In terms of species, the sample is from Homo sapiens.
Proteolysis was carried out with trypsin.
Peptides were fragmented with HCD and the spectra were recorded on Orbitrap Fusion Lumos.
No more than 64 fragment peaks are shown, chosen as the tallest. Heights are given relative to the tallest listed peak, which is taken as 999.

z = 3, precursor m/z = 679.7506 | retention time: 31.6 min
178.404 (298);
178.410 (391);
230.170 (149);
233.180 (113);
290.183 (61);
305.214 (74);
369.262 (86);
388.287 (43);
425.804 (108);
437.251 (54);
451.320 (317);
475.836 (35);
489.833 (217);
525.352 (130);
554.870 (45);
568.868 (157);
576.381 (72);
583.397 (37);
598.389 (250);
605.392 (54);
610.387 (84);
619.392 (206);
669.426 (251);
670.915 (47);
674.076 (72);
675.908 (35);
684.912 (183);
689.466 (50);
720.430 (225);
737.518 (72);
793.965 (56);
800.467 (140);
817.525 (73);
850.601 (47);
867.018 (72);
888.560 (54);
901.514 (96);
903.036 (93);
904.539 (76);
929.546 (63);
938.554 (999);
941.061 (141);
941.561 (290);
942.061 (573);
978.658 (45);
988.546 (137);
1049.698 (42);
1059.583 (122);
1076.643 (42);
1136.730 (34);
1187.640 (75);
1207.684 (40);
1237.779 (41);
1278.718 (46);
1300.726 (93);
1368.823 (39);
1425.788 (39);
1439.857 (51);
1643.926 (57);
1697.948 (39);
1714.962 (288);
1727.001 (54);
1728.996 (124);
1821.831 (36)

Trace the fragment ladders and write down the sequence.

The neutral mass is 2036.230 Da for the 3+ precursor at m/z 679.7506.

y ladder as read from the C-terminus, with water plus a proton (19.018) as the base:
y1 451.320: +432.302 = K(+304.21)
y2 598.389: +147.069 = F
y3 669.426: +71.037 = A
y4 800.467: +131.041 = M
y5 901.514: +101.047 = T
y6 988.546: +87.032 = S
y7 1059.583: +71.037 = A
y8 1187.640: +128.057 = Q
y9 1300.726: +113.086 = L/I
Remainder from the last y ion to MH+: 736.51 = K(+304.21) with the terminal +304.21

Reading from the N-terminal end, the b series starts at a proton (1.007):
b1 737.518: +736.511 = K(+304.21) with the terminal +304.21
b2 850.601: +113.083 = L/I
b3 978.658: +128.057 = Q
b4 1049.698: +71.040 = A
b5 1136.730: +87.032 = S
b6 1237.779: +101.049 = T
b7 1368.823: +131.044 = M
b8 1439.857: +71.034 = A
Spacing between the final b ion and MH+ minus water: 579.37 = perhaps F + K(+304.21) (order unknown)

[TMTpro]-K[TMTpro]IQASTMAFK[TMTpro] matches; calculated mass 2036.227 Da. The masses do not tell L from I, so that choice is not read from the ladders.

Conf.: 0.99
Marked peaks: 451.32 y1+, 669.43 y3+, 598.39 y2+, 720.43 b8++, 489.83 b3++, 619.39 b6++, 684.91 b7++, 568.87 b5++, 800.47 y4+, 988.55 y6+, 525.35 b4++, 1059.58 y7+, 425.80 b2++, 901.51 y5+, 1300.73 y9+, 369.26 b1++, 610.39 b6-H2O++, 1187.64 y8+, 305.21 tag ion, 737.52 b1+, 674.08 prec-NH3+++, 793.97 b9++, 1439.86 b8+, 850.60 b2+, 978.66 b3+, 1049.70 b4+, 1237.78 b6+, 1368.82 b7+, 675.91 b7-H2O++, 1136.73 b5+